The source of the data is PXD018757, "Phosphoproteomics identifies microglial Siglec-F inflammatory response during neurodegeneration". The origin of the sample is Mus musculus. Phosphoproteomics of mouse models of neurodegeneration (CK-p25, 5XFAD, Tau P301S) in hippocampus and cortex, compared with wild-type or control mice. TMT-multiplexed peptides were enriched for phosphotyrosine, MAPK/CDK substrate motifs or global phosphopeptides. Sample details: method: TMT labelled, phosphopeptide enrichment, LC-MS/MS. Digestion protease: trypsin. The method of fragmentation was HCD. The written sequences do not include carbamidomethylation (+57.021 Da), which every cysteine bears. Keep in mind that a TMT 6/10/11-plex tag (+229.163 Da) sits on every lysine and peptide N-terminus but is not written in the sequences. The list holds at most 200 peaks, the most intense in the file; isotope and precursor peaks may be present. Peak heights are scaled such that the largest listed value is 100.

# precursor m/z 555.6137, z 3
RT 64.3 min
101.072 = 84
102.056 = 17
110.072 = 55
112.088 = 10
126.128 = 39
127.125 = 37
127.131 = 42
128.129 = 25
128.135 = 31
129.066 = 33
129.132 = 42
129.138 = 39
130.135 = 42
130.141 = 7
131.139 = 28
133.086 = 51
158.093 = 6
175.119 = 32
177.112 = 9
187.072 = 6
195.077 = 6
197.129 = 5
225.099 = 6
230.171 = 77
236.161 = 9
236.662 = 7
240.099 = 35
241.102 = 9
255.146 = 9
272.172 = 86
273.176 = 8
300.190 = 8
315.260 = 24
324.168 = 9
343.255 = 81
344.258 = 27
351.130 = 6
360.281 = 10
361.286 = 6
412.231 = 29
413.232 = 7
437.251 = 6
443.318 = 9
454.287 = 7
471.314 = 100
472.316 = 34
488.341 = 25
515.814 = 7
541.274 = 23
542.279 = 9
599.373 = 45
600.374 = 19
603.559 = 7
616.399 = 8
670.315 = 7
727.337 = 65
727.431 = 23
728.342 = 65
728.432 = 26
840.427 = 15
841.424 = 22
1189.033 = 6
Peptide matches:
* IQQQLGEEAS(ph)PR [0.99]
PTMs: phosphorylation on S10
Formula: C64[13C]4H115N19[15N]O26P
Monoisotopic mass: 1663.8134 Da
Precursor error: +3.5 ppm
Explained intensity: 73%
Observed mass: 1663.819 Da
Residues whose order the peaks leave open: L5-S10
Peak identities: immonium Q at 101.07 | immonium E at 102.06 | immonium R-NH3 at 112.09 | reporter ion at 126.13 | reporter ion at 127.13 | reporter ion at 127.13 | reporter ion at 128.13 | reporter ion at 128.14 | reporter ion at 129.13 | reporter ion at 129.14 | reporter ion at 130.14 | reporter ion at 130.14 | reporter ion at 131.14 | y1-NH3 at 158.09 | y1 at 175.12 | GE internal at 187.07 | whole tag at 230.17 | y2-NH3 at 255.15 | y2 at 272.17 | y2 isotope at 273.18 | a1 at 315.26 | b1 at 343.26 | b1 isotope at 344.26 | y4-H3PO4 at 412.23 | y4-H3PO4 isotope at 413.23 | a2 at 443.32 | b2-NH3 at 454.29 | b2 at 471.31 | b2 isotope at 472.32 | y5-H3PO4 at 541.27 | y5-H3PO4 isotope at 542.28 | b3 at 599.37 | b3 isotope at 600.37 | y6-H3PO4 at 670.32 | y7-H3PO4 at 727.34 | b4 at 727.43 | y8-H3PO4 at 840.43